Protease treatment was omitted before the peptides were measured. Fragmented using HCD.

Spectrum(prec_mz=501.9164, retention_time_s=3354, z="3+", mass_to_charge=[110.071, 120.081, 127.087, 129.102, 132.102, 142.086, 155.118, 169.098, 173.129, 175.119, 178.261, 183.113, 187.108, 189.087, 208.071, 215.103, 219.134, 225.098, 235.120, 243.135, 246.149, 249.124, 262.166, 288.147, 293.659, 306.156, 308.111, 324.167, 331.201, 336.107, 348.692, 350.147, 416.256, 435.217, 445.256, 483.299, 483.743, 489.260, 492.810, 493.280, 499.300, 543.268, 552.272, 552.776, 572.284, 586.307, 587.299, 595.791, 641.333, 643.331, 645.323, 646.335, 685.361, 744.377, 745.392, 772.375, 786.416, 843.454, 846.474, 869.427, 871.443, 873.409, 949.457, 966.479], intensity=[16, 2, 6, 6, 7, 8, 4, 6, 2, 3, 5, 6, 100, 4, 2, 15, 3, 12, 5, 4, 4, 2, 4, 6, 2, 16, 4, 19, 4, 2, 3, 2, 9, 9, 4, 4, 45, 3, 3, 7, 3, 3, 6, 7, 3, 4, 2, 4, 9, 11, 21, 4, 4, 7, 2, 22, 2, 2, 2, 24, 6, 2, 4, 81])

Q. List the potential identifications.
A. DVVSHPPEGPWQR 0.99

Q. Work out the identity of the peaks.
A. imm. H = 110.071, y1 = 175.119, a2 = 187.108, b2 = 215.103, int. SH = 225.098, int. HP = 235.120, y4++ = 293.659, int. VSH-H2O = 306.156, int. VSH = 324.167, y7++ = 435.217, y8++ = 483.743, y3 = 489.260, y9-H2O++ = 543.268, y9++ = 552.272, y9++ isotope = 552.776, y4 = 586.307, y10++ = 595.791, y5 = 643.331, y11++ = 645.323, y6 = 772.375, y7 = 869.427, y8-NH3 = 949.457, y8 = 966.479